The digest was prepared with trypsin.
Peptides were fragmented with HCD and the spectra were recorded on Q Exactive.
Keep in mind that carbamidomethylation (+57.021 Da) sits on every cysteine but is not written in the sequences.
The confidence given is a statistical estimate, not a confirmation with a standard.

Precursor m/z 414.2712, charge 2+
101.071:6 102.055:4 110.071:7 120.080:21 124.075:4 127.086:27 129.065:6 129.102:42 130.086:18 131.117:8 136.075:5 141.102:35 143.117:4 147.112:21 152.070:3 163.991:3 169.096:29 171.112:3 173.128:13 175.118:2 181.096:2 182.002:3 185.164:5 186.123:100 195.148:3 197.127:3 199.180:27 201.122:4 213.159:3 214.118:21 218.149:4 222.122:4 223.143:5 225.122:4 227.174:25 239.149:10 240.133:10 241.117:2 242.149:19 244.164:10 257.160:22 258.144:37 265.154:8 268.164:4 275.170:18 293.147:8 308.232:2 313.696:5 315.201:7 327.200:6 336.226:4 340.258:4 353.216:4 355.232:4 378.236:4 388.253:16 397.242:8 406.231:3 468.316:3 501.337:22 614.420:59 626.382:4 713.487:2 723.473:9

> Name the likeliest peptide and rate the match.
1) NVLLIQK, 99%

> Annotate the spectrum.
101.07  immonium Q
129.10  y1-18
130.09  y1-17
147.11  y1
185.16  VL-28 internal
186.12  a2
199.18  LL-28 internal
213.16  VL internal
214.12  b2
227.17  LL internal
242.15  IQ internal
257.16  y2-18
258.14  y2-17
275.17  y2
327.20  b3
340.26  LLI internal
355.23  LIQ internal
388.25  y3
468.32  LLIQ internal
501.34  y4
614.42  y5
713.49  y6

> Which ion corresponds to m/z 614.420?
The m/z 614.420 peak is y5, meaning the last 5 residues (LLIQK), charge 1+.

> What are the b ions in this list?
b2 and b3.